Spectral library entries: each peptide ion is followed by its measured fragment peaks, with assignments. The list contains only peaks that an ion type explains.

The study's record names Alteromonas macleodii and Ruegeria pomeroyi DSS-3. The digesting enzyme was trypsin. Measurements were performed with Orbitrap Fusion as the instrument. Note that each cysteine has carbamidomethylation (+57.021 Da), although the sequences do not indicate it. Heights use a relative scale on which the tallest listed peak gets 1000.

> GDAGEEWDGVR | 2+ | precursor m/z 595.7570
(158.091,216) (y1-NH3)
(173.055,286) (b2)
(175.119,932) (y1)
(244.092,457) (b3)
(257.160,154) (y2-NH3)
(316.112,182) (GEE internal)
(331.208,1000) (y3)
(446.235,356) (y4)
(632.314,715) (y5)
(761.355,885) (y6)
(890.400,294) (y7)
(947.420,814) (y8)
Estimated confidence: near certain

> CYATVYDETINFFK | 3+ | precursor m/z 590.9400
(155.081,97) (AT-H2O internal)
(173.092,141) (AT internal)
(173.128,139) (TV-CO internal)
(187.144,226) (TI-CO internal)
(201.122,114) (TV internal)
(215.139,143) (TI internal)
(217.081,181) (DE-CO internal)
(228.134,253) (IN internal)
(234.123,216) (NF-CO internal)
(245.076,294) (DE internal)
(262.118,249) (NF internal)
(276.170,88) (y2-H2O)
(279.100,448) (YD internal)
(294.181,609) (y2)
(296.106,1000) (a2)
(324.101,676) (b2)
(328.114,155) (DET-H2O internal)
(329.182,201) (TIN internal)
(346.124,104) (DET internal)
(375.202,152) (INF internal)
(395.138,720) (b3)
(409.185,130) (NFF internal)
(441.250,345) (y3)
(478.175,956) (b4-H2O)
(496.185,314) (b4)
(538.269,194) (y4-NH3)
(555.295,774) (y4)
(577.243,547) (b5-H2O)
(595.255,140) (b5)
(668.376,543) (y5)
(769.423,527) (y6)
(880.459,164) (y7-H2O)
(898.463,261) (y7)
(995.478,158) (y8-H2O)
(1013.495,320) (y8)
Estimated confidence: near certain

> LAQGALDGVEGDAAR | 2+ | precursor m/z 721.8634
(157.097,23) (GV internal)
(157.133,234) (a2)
(158.092,42) (y1-NH3)
(175.119,331) (y1)
(185.129,307) (b2)
(186.086,167) (QG internal)
(200.103,144) (AQ internal)
(229.129,31) (y2-NH3)
(242.149,100) (GAL internal)
(246.155,54) (y2)
(257.124,350) (AQG internal)
(272.124,29) (DGV internal)
(286.141,28) (LDG internal)
(313.187,151) (b3)
(317.192,511) (y3)
(328.162,115) (AQGA internal)
(352.201,32) (b4-H2O)
(353.180,216) (b4-NH3)
(370.209,119) (b4)
(413.249,57) (a5)
(424.216,43) (b5-NH3)
(441.244,130) (b5)
(489.240,390) (y5)
(618.284,413) (y6)
(620.798,258) (y13-H2O++)
(717.349,168) (y7)
(774.372,1000) (y8)
(871.390,40) (y9-H2O)
(889.400,884) (y9)
(984.463,52) (y10-H2O)
(1002.484,674) (y10)
(1073.511,263) (y11)
(1130.540,921) (y12)
(1241.574,102) (y13-NH3)
Estimated confidence: near certain